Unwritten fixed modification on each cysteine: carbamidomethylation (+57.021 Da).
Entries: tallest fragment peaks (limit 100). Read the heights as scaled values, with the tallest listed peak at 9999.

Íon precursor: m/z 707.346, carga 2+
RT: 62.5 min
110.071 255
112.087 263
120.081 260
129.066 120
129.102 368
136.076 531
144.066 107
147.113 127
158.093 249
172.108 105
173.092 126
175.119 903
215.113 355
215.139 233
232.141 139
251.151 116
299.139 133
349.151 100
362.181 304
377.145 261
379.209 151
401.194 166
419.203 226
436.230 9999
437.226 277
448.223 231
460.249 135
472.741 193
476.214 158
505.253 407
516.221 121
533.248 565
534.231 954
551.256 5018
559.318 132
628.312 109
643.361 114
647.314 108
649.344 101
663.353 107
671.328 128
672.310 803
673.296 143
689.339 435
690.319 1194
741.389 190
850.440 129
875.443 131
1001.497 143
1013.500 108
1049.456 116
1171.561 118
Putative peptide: ELDDTVSLEHQK 0.90
Mods: none
Calculated mass: 1412.6783 Da
Matched intensity: 5%
Bonds covered: 3 of 11
Protein: Condensin-2 complex subunit D3 (Ncapd3, Q6ZQK0)
Position in protein: 427-438
Protein's organism: Mus musculus
Fragment matches: y1-H2O+ (129.102), immonium H (110.071), a2+ (215.139), y6+ (741.389), b6+ (673.296), y1+ (147.113), y10+ (1171.561)

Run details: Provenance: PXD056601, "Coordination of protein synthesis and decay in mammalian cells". The sample was sourced from Mus musculus. enzyme=trypsin. Tandem mass spectra were obtained on Orbitrap Exploris 480 by means of HCD fragmentation.